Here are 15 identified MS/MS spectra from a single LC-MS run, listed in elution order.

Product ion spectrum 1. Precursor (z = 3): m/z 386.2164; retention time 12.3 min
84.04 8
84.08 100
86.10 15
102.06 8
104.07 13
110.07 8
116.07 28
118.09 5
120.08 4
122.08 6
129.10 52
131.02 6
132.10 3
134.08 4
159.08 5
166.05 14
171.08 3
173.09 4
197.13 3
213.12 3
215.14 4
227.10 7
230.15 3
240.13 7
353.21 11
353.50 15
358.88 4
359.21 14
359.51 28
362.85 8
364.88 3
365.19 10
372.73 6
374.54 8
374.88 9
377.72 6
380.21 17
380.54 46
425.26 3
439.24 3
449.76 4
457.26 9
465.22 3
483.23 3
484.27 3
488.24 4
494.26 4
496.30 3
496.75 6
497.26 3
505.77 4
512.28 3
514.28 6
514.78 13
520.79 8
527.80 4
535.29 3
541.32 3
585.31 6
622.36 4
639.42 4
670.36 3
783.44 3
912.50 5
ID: KDYKKKLSM[Oxidation]
How sure: confident, 99%
Not ruled out: none
Mods: oxidation on M9 | Formula: C51H89N13O15S | Calculated mass: 1155.6322 Da | Precursor error: -4.2 ppm | Backbone bonds with an ion: 5 of 8 | Species: Homo sapiens | Residues the ladder does not order: Y3-K4, K6-S8
Peak annotations: 84.08 -> imm(K-NH3), 380.54 -> precursor-NH3+++, 380.21 -> precursor-H2O+++, 86.10 -> imm(L/I), 166.05 -> y1, 514.78 -> y8++, 457.26 -> y7++, 102.06 -> y1-CH4SO, 227.10 -> b2-NH3, 505.77 -> y8-H2O++, 494.26 -> y4, 622.36 -> y5, 364.88 -> precursor-CH4SO+++, 496.30 -> b8++, 425.26 -> y7-CH4SO++, 535.29 -> b4

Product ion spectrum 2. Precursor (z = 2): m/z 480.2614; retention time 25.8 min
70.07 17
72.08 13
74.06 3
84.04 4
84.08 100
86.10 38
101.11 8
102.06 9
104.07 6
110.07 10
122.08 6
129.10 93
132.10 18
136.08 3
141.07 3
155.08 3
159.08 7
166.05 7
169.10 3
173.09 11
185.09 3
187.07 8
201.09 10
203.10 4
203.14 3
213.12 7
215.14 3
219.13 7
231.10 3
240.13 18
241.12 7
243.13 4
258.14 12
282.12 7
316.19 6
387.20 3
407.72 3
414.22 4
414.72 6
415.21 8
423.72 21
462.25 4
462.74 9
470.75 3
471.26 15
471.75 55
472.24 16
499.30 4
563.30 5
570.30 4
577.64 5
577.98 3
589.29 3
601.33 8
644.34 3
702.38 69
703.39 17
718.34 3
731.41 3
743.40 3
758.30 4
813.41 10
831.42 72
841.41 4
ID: KETERPSI
How sure: confident, 99%
Not ruled out: none
Mods: none | Formula: C40H70N12O15 | Calculated mass: 958.5084 Da | Precursor error: -0.1 ppm | Backbone bonds with an ion: 6 of 7 | Species: Homo sapiens | Residues the ladder does not order: E4-R5
Peak annotations: 84.08 -> imm(K-NH3), 831.42 -> y7, 702.38 -> y6, 471.75 -> precursor-NH3++, 86.10 -> imm(L/I), 240.13 -> b2-H2O, 132.10 -> y1, 70.07 -> imm(P), 471.26 -> precursor-H2O++, 258.14 -> b2, 813.41 -> y7-H2O, 102.06 -> imm(E), 101.11 -> a1, 601.33 -> y5, 219.13 -> y2, 241.12 -> b2-NH3, 316.19 -> y3, 414.72 -> b7++, 84.04 -> imm(E-H2O), 203.10 -> ET-CO internal, 644.34 -> b5, 387.20 -> TER internal, 74.06 -> imm(T), 231.10 -> ET internal, 185.09 -> PS internal

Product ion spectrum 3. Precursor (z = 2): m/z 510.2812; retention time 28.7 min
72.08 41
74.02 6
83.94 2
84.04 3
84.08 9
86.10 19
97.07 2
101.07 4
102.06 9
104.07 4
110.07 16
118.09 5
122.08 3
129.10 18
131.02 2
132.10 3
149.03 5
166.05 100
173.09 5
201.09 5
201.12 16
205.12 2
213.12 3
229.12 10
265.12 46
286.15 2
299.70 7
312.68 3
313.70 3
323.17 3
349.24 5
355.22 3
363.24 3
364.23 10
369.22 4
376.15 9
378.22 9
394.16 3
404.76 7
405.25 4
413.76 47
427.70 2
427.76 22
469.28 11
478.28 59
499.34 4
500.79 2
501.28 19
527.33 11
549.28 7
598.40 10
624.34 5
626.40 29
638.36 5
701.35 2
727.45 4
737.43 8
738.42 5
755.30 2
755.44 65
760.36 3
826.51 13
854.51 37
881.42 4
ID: REKIVEVM[Oxidation]
How sure: confident, 99%
Not ruled out: none
Mods: oxidation on M8 | Formula: C43H78N12O14S | Calculated mass: 1018.5481 Da | Precursor error: -0.3 ppm | Backbone bonds with an ion: 5 of 7 | Species: Homo sapiens | Residues the ladder does not order: R1-E2, K3-I4
Peak annotations: 166.05 -> y1, 755.44 -> b6, 478.28 -> precursor-CH4SO++, 265.12 -> y2, 72.08 -> imm(V), 854.51 -> b7, 626.40 -> b5, 427.76 -> b7++, 86.10 -> imm(L/I), 501.28 -> precursor-H2O++, 201.12 -> y2-CH4SO, 826.51 -> a7, 527.33 -> b4, 598.40 -> a5, 229.12 -> VE internal, 378.22 -> b6++, 102.06 -> imm(E), 84.08 -> imm(K-NH3), 376.15 -> y3-H2O, 737.43 -> b6-H2O, 499.34 -> a4, 369.22 -> b6-H2O++, 727.45 -> a6, 313.70 -> b5++, 84.04 -> imm(E-H2O), 394.16 -> y3, 286.15 -> b2

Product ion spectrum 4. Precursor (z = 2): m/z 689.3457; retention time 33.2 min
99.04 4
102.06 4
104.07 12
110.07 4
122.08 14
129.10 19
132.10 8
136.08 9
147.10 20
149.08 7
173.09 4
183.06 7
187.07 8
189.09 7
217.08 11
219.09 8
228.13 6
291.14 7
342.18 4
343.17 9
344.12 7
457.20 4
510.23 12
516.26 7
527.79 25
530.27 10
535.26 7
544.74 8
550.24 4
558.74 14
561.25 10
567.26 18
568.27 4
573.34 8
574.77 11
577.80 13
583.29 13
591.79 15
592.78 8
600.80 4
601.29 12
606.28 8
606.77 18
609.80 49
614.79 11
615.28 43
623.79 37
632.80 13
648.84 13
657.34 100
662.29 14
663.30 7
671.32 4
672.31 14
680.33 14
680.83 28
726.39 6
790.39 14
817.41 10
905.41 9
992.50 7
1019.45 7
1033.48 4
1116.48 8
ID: GERAM[Oxidation]TKDNNLL
How sure: confident, 99%
Not ruled out: none
Mods: oxidation on M5 | Formula: C55H96N18O21S | Calculated mass: 1376.6718 Da | Precursor error: +3.7 ppm | Backbone bonds with an ion: 9 of 11 | Residues the ladder does not order: G1-E2, A4-M5
Peak annotations: 657.34 -> precursor-CH4SO++, 615.28 -> b11-NH3++, 623.79 -> b11++, 680.83 -> precursor-NH3++, 567.26 -> b10++, 662.29 -> b6, 558.74 -> b10-NH3++, 790.39 -> b7, 680.33 -> precursor-H2O++, 510.23 -> b9++, 614.79 -> b11-H2O++, 561.25 -> b5, 343.17 -> b3, 905.41 -> b8, 1116.48 -> b10-NH3, 132.10 -> y1, 187.07 -> b2, 344.12 -> DNN internal, 1019.45 -> b9, 726.39 -> b7-CH4SO, 457.20 -> DNNL internal, 102.06 -> imm(E), 342.18 -> NNL internal

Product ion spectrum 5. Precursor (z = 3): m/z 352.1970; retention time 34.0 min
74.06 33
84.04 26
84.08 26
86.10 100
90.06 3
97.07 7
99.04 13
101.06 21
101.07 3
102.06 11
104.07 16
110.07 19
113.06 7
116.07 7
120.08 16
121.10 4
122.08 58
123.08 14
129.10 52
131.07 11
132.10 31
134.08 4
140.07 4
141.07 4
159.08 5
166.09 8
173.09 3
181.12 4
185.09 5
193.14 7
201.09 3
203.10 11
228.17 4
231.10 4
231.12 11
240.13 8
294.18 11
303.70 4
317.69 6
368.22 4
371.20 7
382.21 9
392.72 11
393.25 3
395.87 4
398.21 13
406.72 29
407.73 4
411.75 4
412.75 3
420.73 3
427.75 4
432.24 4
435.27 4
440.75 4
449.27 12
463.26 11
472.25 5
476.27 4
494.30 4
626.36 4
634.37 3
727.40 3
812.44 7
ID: TEKTTTVKF
How sure: probable, 90%
Not ruled out: none
Mods: none | Formula: C47H79N11O16 | Calculated mass: 1053.5706 Da | Precursor error: -1.4 ppm | Backbone bonds with an ion: 5 of 8 | Species: Homo sapiens | Residues the ladder does not order: T1-E2, K3-T5
Peak annotations: 74.06 -> a1, 84.08 -> imm(K-NH3), 84.04 -> imm(E-H2O), 120.08 -> imm(F), 203.10 -> a2, 294.18 -> y2, 102.06 -> imm(E), 166.09 -> y1, 494.30 -> y4, 231.10 -> b2, 393.25 -> y3, 412.75 -> y7++

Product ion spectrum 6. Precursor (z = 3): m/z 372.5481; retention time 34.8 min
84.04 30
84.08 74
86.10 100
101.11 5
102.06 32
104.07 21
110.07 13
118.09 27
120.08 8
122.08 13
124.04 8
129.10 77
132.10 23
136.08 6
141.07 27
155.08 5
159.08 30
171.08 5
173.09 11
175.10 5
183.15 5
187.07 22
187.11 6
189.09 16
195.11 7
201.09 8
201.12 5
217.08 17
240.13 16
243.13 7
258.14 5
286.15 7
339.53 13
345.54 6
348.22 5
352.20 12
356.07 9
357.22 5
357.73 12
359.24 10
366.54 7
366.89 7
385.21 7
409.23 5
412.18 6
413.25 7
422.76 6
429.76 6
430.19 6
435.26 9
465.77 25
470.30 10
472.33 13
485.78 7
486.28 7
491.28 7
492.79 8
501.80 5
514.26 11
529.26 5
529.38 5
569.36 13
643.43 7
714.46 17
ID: KEIVVKGDEV
How sure: confident, 99%
Not ruled out: none
Mods: none | Formula: C49H86N12O17 | Calculated mass: 1114.6234 Da | Precursor error: -0.8 ppm | Backbone bonds with an ion: 5 of 9 | Species: Homo sapiens | Residues the ladder does not order: K1-E2, I3-V4, K6-D8
Peak annotations: 86.10 -> imm(L/I), 84.08 -> imm(K-NH3), 102.06 -> imm(E), 84.04 -> imm(E-H2O), 118.09 -> y1, 240.13 -> b2-H2O, 569.36 -> b5, 470.30 -> b4, 435.26 -> b8++, 430.19 -> KGDE internal, 529.26 -> y5-H2O, 258.14 -> b2, 101.11 -> a1

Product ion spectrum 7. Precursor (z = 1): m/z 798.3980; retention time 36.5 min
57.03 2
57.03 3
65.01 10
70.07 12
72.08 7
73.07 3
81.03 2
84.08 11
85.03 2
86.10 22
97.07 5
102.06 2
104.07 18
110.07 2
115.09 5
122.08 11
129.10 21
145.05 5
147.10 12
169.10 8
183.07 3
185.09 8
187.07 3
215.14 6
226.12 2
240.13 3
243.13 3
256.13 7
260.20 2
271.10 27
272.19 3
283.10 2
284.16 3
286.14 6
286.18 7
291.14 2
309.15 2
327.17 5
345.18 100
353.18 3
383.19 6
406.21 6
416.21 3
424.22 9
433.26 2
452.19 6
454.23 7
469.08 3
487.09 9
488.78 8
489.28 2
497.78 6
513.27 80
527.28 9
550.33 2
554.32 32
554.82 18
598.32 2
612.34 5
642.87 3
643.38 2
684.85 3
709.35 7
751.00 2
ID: GEVPAPSAA
How sure: confident, 99%
Not ruled out: none
Mods: none | Formula: C34H55N9O13 | Calculated mass: 797.3919 Da | Precursor error: -1.5 ppm | Backbone bonds with an ion: 5 of 8 | Species: Homo sapiens | Residues the ladder does not order: G1-E2, P6-A8
Peak annotations: 345.18 -> y4, 513.27 -> y6, 70.07 -> imm(P), 424.22 -> PAPSA internal, 185.09 -> PS internal, 169.10 -> PA internal, 72.08 -> imm(V), 256.13 -> APS internal, 709.35 -> b8, 454.23 -> b5, 383.19 -> b4, 286.14 -> b3, 327.17 -> y4-H2O, 612.34 -> y7, 353.18 -> PAPS internal, 416.21 -> y5, 187.07 -> b2, 102.06 -> imm(E)

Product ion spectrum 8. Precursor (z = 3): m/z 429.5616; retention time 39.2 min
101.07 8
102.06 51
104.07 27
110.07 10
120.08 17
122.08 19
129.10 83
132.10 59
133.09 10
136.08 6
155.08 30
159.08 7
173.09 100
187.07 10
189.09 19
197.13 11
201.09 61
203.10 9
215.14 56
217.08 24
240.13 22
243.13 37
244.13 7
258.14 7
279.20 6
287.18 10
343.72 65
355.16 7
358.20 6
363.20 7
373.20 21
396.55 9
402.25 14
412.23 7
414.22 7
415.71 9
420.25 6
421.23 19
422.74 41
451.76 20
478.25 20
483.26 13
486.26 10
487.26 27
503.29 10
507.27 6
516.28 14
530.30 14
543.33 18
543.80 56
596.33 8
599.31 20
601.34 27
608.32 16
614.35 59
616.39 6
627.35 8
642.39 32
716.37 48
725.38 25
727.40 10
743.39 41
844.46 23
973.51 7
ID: AELEKDAQNRL
How sure: confident, 99%
Not ruled out: none
Mods: none | Formula: C53H91N17O20 | Calculated mass: 1285.6626 Da | Precursor error: +0.3 ppm | Backbone bonds with an ion: 9 of 10 | Species: Homo sapiens | Residues the ladder does not order: N9-R10
Peak annotations: 173.09 -> a2, 201.09 -> b2, 132.10 -> y1, 543.80 -> y9++, 102.06 -> imm(E), 716.37 -> y6, 422.74 -> y7++, 487.26 -> y8++, 601.34 -> y5, 844.46 -> y7, 478.25 -> y8-H2O++, 599.31 -> y10-H2O++, 608.32 -> y10++, 402.25 -> y3, 530.30 -> y4, 486.26 -> LEKD internal, 101.07 -> imm(Q), 414.22 -> y7-NH3++, 973.51 -> y8

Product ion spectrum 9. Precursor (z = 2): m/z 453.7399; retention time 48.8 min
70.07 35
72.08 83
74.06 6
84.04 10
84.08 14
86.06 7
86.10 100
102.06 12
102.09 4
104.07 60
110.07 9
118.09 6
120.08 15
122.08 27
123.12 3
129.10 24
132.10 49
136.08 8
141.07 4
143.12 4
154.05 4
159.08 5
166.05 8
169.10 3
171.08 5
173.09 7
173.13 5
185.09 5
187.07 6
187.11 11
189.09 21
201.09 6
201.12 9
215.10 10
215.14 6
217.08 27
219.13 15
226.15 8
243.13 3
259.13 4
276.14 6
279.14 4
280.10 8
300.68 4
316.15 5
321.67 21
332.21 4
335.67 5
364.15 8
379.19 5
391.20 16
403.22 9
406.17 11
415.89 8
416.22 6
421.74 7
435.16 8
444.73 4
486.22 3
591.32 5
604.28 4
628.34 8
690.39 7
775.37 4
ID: SEARAIM[Oxidation]L
How sure: probable, 85%
Not ruled out: none
Mods: oxidation on M7 | Formula: C37H67N11O13S | Calculated mass: 905.4641 Da | Precursor error: +1.3 ppm | Backbone bonds with an ion: 3 of 7 | Species: Homo sapiens | Residues the ladder does not order: S1-E2, A3-I6
Peak annotations: 86.10 -> imm(L/I), 132.10 -> y1, 217.08 -> b2, 189.09 -> a2, 102.06 -> imm(E), 84.04 -> imm(E-H2O), 628.34 -> b6, 421.74 -> precursor-CH4SO++, 690.39 -> y6, 215.14 -> y2-CH4SO, 379.19 -> b7-H2O++, 444.73 -> precursor-H2O++, 775.37 -> b7, 279.14 -> y2

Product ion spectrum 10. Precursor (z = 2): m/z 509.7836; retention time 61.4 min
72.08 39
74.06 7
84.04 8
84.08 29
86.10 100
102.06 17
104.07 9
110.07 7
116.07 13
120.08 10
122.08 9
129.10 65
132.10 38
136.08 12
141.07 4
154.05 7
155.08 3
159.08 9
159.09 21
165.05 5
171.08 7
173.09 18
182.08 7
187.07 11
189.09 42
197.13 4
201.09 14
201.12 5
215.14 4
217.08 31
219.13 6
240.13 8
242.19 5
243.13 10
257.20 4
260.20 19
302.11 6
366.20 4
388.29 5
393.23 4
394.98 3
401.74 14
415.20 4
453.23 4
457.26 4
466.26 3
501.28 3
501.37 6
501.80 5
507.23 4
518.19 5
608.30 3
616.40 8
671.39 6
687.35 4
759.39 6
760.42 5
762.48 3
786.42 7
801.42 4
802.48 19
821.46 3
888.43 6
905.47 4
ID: SEWDIKKL
How sure: confident, 99%
Not ruled out: none
Mods: none | Formula: C47H75N11O14 | Calculated mass: 1017.5495 Da | Precursor error: +3.1 ppm | Backbone bonds with an ion: 7 of 7 | Species: Homo sapiens | Residues the ladder does not order: none
Peak annotations: 86.10 -> imm(L/I), 189.09 -> a2, 132.10 -> y1, 217.08 -> b2, 84.08 -> imm(K-NH3), 159.09 -> imm(W), 802.48 -> y6, 260.20 -> y2, 102.06 -> imm(E), 401.74 -> y6++, 616.40 -> y5, 84.04 -> imm(E-H2O), 501.37 -> y4, 302.11 -> WD internal, 388.29 -> y3, 242.19 -> y2-H2O, 518.19 -> b4, 457.26 -> y7-H2O++, 415.20 -> WDI internal, 257.20 -> KK internal, 393.23 -> y6-NH3++, 466.26 -> y7++

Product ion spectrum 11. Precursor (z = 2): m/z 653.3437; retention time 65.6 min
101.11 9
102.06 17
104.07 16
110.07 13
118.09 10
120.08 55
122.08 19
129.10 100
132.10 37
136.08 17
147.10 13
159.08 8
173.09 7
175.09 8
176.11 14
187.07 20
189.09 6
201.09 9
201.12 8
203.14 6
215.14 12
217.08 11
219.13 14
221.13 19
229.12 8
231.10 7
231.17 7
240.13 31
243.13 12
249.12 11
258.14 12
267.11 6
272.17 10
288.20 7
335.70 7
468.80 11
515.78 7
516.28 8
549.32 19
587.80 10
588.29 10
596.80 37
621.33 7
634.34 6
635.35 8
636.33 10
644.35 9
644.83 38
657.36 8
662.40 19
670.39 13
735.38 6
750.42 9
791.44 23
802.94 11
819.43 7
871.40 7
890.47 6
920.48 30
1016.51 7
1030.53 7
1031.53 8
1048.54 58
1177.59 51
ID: KEQEEINFRL
How sure: confident, 99%
Not ruled out: none
Mods: none | Formula: C57H92N16O19 | Calculated mass: 1304.6725 Da | Precursor error: +0.3 ppm | Backbone bonds with an ion: 8 of 9 | Species: Homo sapiens | Residues the ladder does not order: N7-F8
Peak annotations: 1048.54 -> y8, 120.08 -> imm(F), 1177.59 -> y9, 644.83 -> precursor-NH3++, 132.10 -> y1, 240.13 -> b2-H2O, 920.48 -> y7, 791.44 -> y6, 549.32 -> y4, 662.40 -> y5, 102.06 -> imm(E), 258.14 -> b2, 243.13 -> EI internal, 215.14 -> EI-CO internal, 588.29 -> b9++ isotope, 587.80 -> b9++, 101.11 -> a1, 1031.53 -> y8-NH3, 288.20 -> y2, 1030.53 -> y8-H2O

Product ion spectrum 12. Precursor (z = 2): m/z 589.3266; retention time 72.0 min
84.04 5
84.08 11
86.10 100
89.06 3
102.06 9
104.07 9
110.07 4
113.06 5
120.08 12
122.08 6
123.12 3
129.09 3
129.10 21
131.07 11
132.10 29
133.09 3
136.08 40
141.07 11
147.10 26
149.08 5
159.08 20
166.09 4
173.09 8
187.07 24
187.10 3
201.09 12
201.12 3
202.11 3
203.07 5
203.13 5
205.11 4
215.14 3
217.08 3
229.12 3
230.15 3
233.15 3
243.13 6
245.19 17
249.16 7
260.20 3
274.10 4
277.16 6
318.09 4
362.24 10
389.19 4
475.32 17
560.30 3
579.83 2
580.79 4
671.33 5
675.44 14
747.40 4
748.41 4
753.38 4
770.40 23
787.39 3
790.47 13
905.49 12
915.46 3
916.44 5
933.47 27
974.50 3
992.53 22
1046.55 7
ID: KEIENGVYLI
How sure: probable, 90%
Not ruled out: none
Mods: none | Formula: C54H88N12O17 | Calculated mass: 1176.6390 Da | Precursor error: -0.3 ppm | Backbone bonds with an ion: 4 of 9 | Species: Homo sapiens | Residues the ladder does not order: K1-G6
Peak annotations: 86.10 -> imm(L/I), 136.08 -> imm(Y), 132.10 -> y1, 933.47 -> b8, 770.40 -> b7, 245.19 -> y2, 84.08 -> imm(K-NH3), 102.06 -> imm(E), 249.16 -> YL-CO internal, 1046.55 -> b9, 277.16 -> YL internal, 243.13 -> EI internal, 916.44 -> b8-NH3, 671.33 -> b6, 84.04 -> imm(E-H2O), 753.38 -> b7-NH3, 215.14 -> EI-CO internal, 915.46 -> b8-H2O, 230.15 -> a2

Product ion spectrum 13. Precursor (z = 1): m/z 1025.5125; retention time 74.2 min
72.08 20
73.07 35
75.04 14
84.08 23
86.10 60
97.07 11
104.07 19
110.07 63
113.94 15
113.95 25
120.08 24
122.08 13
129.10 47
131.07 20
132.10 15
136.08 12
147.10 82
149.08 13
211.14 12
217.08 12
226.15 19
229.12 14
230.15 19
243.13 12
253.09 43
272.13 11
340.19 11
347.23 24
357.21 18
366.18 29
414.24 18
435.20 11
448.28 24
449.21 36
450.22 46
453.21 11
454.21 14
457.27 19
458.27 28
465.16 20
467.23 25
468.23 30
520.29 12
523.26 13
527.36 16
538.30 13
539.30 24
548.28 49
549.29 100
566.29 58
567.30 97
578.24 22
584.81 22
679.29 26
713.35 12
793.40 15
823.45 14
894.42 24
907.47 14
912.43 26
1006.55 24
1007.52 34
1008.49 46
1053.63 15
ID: SDFDLTKSL
How sure: confident, 99%
Not ruled out: none
Mods: none | Formula: C45H72N10O17 | Calculated mass: 1024.5077 Da | Precursor error: -2.4 ppm | Backbone bonds with an ion: 5 of 8 | Species: Homo sapiens | Residues the ladder does not order: S1-D2, F3-D4, K7-S8
Peak annotations: 86.10 -> imm(L/I), 1008.49 -> precursor-NH3, 679.29 -> b6, 120.08 -> imm(F), 347.23 -> y3, 448.28 -> y4, 894.42 -> b8, 84.08 -> imm(K-NH3), 578.24 -> b5, 465.16 -> b4, 132.10 -> y1, 823.45 -> y7

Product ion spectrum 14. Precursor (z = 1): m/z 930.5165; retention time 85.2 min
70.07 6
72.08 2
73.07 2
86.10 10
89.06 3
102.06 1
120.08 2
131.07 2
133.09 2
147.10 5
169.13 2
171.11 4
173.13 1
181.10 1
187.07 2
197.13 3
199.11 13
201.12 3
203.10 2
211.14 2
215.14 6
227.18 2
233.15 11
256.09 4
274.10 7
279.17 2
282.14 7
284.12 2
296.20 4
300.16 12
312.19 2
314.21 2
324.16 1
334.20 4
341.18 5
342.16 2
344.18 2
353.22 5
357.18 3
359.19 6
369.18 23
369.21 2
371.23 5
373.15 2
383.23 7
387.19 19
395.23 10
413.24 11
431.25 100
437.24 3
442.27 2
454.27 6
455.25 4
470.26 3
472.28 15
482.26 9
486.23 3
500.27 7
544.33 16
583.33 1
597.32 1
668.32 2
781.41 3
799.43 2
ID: GESILPTTL
How sure: confident, 99%
Not ruled out: none
Mods: none | Formula: C41H71N9O15 | Calculated mass: 929.5070 Da | Precursor error: +2.4 ppm | Backbone bonds with an ion: 7 of 8 | Species: Homo sapiens | Residues the ladder does not order: G1-E2
Peak annotations: 431.25 -> y4, 369.18 -> b4-H2O, 387.19 -> b4, 544.33 -> y5, 472.28 -> a5, 199.11 -> PT internal, 300.16 -> PTT internal, 413.24 -> y4-H2O, 233.15 -> y2, 86.10 -> imm(L/I), 482.26 -> b5-H2O, 282.14 -> PTT-H2O internal, 274.10 -> b3, 500.27 -> b5, 70.07 -> imm(P), 215.14 -> y2-H2O, 359.19 -> a4, 171.11 -> PT-CO internal, 296.20 -> SIL-H2O internal, 334.20 -> y3, 201.12 -> SI internal, 781.41 -> b8-H2O, 312.19 -> LPT internal, 187.07 -> b2, 314.21 -> SIL internal, 799.43 -> b8, 211.14 -> LP internal, 227.18 -> IL internal, 203.10 -> TT internal, 181.10 -> PT-H2O internal, 597.32 -> b6, 173.13 -> SI-CO internal, 102.06 -> imm(E)

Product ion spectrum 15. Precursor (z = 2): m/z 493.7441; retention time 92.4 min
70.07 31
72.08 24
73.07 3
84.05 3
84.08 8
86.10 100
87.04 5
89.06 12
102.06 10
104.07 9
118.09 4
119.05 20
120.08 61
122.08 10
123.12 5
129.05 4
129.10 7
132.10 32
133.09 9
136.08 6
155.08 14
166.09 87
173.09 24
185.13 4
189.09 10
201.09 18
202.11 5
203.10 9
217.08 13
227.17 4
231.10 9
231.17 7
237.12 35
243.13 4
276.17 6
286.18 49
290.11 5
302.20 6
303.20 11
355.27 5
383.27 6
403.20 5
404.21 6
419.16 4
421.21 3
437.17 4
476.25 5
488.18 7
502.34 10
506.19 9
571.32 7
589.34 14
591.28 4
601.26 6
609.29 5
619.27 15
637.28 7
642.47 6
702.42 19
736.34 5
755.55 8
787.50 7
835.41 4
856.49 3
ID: SEYGSIIAF
How sure: confident, 99%
Not ruled out: none
Mods: none | Formula: C46H67N9O15 | Calculated mass: 985.4757 Da | Precursor error: -2.0 ppm | Backbone bonds with an ion: 5 of 8 | Species: Homo sapiens | Residues the ladder does not order: S1-E2, Y3-G4, S5-I6
Peak annotations: 86.10 -> imm(L/I), 166.09 -> y1, 120.08 -> imm(F), 237.12 -> y2, 619.27 -> b6-H2O, 589.34 -> y6-H2O, 217.08 -> b2, 102.06 -> imm(E), 189.09 -> a2, 506.19 -> b5-H2O, 637.28 -> b6, 136.08 -> imm(Y), 609.29 -> a6, 437.17 -> b4, 185.13 -> IA internal, 227.17 -> II internal, 419.16 -> b4-H2O, 421.21 -> YGSI internal, 84.05 -> imm(E-H2O)
Likely interfering peptide: AEFKLIPGL/2 at m/z 494.30, with 132.10 -> y1, 201.09 -> b2, 286.18 -> y3, 476.25 -> b4, 702.42 -> b6, 787.50 -> y7, 856.49 -> b8

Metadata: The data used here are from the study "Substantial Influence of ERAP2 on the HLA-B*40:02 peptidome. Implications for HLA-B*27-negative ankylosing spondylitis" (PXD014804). Species of origin: Homo sapiens. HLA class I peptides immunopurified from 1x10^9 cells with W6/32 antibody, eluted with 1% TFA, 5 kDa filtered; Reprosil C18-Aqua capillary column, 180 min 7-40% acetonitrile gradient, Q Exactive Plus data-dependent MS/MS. Conditions of this sample: strain: HMy2.C1R transfected with HLA-B*40:02; material: B lymphoblastoid cells; extract: HLA class I-bound peptides (W6/32 immunoaffinity, acid elution). The analysis was done without digesting the sample with a protease. MS2 fragmentation method: HCD.